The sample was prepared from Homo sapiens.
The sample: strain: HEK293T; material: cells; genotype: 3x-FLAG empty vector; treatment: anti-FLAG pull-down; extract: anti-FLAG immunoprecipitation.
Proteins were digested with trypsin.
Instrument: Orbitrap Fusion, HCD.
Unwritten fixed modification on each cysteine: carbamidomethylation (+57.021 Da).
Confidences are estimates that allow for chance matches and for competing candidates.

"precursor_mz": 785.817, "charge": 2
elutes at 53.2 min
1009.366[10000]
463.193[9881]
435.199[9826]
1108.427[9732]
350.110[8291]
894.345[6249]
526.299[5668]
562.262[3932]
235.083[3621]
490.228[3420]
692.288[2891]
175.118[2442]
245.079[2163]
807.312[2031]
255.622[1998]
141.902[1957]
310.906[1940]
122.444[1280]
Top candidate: HN(-17.03)DIVDSDSDAEDR
Certainty: favoured
Annotated peaks:
175.118 y1
235.083 b2
245.079 ED internal
350.110 b3
435.199 a4
463.193 b4
490.228 y4
562.262 b5
692.288 y6
807.312 y7
894.345 y8
1009.366 y9
1108.427 y10